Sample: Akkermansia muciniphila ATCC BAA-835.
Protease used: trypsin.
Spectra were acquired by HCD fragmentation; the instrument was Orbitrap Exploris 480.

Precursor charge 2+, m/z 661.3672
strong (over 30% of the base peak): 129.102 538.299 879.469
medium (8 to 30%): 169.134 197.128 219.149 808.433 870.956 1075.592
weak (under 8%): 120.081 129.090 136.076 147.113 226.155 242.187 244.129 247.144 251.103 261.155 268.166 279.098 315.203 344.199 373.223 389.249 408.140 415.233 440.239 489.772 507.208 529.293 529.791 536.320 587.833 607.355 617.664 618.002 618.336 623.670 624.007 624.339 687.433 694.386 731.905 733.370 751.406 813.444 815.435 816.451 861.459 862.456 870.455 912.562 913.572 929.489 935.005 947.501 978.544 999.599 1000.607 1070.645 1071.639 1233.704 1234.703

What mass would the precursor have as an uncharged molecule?
1320.720 Da, obtained as 2 × (m/z − 1.00728).

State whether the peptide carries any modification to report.
Modifications to report: none.

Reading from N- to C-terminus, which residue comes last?
Lysine, i.e. K.

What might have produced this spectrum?
1) FVPVAGGSAFKNK: 0.99

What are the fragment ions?
Imm-F = 120.081, y1-H2O = 129.102, y1 = 147.113, internal VP-CO = 169.134, internal VP = 197.128, a2 = 219.149, y2-NH3 = 244.129, b2 = 247.144, y2 = 261.155, internal PVA = 268.166, b3 = 344.199, y3 = 389.249, y9++ = 440.239, y10++ = 489.772, y11-H2O++ = 529.293, y11-NH3++ = 529.791, y4 = 536.320, y11++ = 538.299, y12++ = 587.833, y5 = 607.355, y6 = 694.386, y7 = 751.406, y8 = 808.433, y9-H2O = 861.459, y9 = 879.469, y10 = 978.544, y11 = 1075.592
Apparently also in the isolation window: IKDYEVYASPKPFKPAK (3+, m/z 661.03): b2 = 242.187, y3 = 315.203, y8 = 912.562, y9 = 999.599, y11 = 1233.704